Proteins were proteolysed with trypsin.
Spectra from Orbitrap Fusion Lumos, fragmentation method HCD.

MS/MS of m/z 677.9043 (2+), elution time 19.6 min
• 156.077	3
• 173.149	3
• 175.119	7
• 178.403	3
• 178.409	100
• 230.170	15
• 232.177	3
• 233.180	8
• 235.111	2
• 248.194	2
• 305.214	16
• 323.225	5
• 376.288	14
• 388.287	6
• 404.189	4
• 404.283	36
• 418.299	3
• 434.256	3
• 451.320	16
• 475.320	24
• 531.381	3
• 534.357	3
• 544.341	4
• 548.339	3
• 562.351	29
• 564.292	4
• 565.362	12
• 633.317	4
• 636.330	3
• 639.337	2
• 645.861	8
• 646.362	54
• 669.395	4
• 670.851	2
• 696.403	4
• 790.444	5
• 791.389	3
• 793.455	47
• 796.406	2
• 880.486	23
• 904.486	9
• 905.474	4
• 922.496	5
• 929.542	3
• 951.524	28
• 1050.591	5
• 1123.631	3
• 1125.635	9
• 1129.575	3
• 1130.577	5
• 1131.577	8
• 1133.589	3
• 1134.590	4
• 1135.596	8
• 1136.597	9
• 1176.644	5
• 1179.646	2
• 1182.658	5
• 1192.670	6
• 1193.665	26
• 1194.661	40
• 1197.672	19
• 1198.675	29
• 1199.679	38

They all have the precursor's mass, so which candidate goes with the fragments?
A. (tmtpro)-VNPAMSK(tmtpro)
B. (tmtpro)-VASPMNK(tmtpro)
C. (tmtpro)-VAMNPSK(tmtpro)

Option: B; peptide: (tmtpro)-VASPMNK(tmtpro).

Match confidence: 0.99
Labelled peaks: 305.214 -> tag ion | 376.288 -> a1 | 404.283 -> b1 | 451.320 -> y1 | 475.320 -> b2 | 534.357 -> a3 | 544.341 -> b3-H2O | 548.339 -> y2-NH3 | 562.351 -> b3 | 565.362 -> y2 | 669.395 -> p-NH3^2 | 696.403 -> y3 | 790.444 -> b5 | 793.455 -> y4 | 880.486 -> y5 | 904.486 -> b6 | 951.524 -> y6